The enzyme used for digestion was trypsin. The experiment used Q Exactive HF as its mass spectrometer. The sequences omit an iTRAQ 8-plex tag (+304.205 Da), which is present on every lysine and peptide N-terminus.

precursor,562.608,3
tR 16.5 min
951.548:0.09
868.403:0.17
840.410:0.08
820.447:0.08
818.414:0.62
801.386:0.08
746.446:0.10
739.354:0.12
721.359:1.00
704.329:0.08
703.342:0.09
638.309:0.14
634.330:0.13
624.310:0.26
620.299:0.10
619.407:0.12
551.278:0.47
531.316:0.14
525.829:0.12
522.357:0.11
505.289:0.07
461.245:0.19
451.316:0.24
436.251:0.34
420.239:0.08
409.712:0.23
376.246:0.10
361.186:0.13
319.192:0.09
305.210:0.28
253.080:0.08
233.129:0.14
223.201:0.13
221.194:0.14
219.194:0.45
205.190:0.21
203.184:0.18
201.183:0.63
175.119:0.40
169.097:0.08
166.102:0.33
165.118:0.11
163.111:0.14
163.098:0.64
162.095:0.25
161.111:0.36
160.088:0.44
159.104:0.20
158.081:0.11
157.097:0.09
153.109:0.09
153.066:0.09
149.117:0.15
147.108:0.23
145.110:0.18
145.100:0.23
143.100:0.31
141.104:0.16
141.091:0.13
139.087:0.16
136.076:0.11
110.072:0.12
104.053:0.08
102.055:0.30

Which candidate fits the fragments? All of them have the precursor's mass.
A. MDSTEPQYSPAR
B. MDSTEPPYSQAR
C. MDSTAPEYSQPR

Answer: B

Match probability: 0.99
Fragment annotation:
175.119  y1 +R
461.245  y4 +SQA
624.310  y5 +Y
721.359  y6 +P
361.186  y6^2+
818.414  y7 +P
409.712  y7^2+
436.251  b1 +M
551.278  b2 +D
638.309  b3 +S
739.354  b4 +T
868.403  b5 +E
703.342  y6-H2O
704.329  y6-NH3
801.386  y7-NH3
620.299  b3-H2O
840.410  a5
102.055  imm(E)
104.053  imm(M)
136.076  imm(Y)
305.210  cleaved tag